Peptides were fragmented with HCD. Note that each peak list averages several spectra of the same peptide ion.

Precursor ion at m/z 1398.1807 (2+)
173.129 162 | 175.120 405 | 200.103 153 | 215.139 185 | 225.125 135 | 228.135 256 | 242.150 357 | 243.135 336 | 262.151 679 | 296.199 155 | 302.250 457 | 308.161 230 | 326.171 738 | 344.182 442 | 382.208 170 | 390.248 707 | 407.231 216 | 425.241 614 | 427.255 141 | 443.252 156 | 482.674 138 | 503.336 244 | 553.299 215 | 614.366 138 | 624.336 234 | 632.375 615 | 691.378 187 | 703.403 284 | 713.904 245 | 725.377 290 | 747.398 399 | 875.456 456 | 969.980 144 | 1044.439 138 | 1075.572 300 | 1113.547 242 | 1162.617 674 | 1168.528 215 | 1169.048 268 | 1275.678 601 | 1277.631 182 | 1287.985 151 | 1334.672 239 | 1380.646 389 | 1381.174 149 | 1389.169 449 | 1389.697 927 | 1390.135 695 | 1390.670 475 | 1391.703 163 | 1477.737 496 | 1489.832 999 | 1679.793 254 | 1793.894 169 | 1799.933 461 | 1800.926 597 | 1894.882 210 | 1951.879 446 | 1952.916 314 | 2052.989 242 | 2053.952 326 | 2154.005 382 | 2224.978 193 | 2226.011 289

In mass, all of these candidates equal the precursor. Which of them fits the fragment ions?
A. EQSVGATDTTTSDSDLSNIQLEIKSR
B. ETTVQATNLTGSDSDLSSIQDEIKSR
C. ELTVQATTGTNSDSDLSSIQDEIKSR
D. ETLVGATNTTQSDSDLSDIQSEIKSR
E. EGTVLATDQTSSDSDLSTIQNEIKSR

Candidate C, ELTVQATTGTNSDSDLSSIQDEIKSR. Matched b and y ions by option: 5 for A, 13 for B, 22 for C, 14 for D and 6 for E.

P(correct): 0.99
Assignments: 175.12 y1, 262.15 y2, 390.25 y3, 503.34 y4, 632.38 y5, 747.40 y6, 875.46 y7, 1075.57 y9, 1162.62 y10, 1275.68 y11, 1390.67 y12, 1477.74 y13, 1679.79 y15, 1793.89 y16, 1894.88 y17, 1951.88 y18, 2052.99 y19, 2154.01 y20, 2224.98 y21, 243.14 b2, 344.18 b3, 443.25 b4, 614.37 y5-H2O, 1168.53 y22-NH3²⁺, 225.13 b2-H2O, 326.17 b3-H2O, 425.24 b4-H2O, 553.30 b5-H2O, 624.34 b6-H2O, 725.38 b7-H2O, 215.14 a2, 1389.17 prec-H2O²⁺, 1389.70 prec-NH3²⁺, 200.10 int(QA), 228.14 int(VQ), 242.15 int(IQ), 1169.05 y22-NH3²⁺ iso1, 2226.01 y21 iso1